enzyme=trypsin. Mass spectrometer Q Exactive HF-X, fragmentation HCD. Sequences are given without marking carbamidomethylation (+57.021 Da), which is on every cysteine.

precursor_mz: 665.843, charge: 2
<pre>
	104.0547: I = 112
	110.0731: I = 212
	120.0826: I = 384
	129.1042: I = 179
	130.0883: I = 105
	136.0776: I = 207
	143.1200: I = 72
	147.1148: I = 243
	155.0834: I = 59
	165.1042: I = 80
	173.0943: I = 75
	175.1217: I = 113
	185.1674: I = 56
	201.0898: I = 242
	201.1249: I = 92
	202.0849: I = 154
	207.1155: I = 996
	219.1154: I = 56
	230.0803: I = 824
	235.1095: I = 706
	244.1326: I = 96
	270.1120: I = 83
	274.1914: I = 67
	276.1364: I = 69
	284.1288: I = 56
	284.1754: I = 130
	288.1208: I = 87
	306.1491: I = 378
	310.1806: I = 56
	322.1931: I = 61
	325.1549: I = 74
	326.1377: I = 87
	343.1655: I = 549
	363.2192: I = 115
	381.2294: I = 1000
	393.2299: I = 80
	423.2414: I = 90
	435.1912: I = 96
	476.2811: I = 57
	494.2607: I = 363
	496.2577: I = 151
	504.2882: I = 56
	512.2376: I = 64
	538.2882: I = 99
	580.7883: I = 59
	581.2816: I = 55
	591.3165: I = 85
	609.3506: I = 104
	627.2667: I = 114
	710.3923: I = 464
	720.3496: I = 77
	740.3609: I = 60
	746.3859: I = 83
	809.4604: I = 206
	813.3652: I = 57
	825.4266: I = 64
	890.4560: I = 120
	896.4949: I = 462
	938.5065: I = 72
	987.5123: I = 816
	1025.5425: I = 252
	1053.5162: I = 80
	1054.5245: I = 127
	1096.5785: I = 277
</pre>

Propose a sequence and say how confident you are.
SFAESVTIDPHK
Assignment confidence: confident

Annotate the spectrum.
m/z 147.1148: y1+
m/z 284.1754: y2+
m/z 381.2294: y3+
m/z 496.2577: y4+
m/z 710.3923: y6+
m/z 809.4604: y7+
m/z 896.4949: y8+
m/z 1025.5425: y9+
m/z 1096.5785: y10+
m/z 235.1095: b2+
m/z 306.1491: b3+
m/z 435.1912: b4+
m/z 129.1042: y1-H2O+
m/z 130.0883: y1-NH3+
m/z 363.2192: y3-H2O+
m/z 207.1155: a2+
m/z 173.0943: AE-CO internal
m/z 201.0898: AE internal
m/z 201.1249: VT internal
m/z 219.1154: FA internal
m/z 270.1120: AES-H2O internal
m/z 288.1208: AES internal
m/z 110.0731: immonium H
m/z 120.0826: immonium F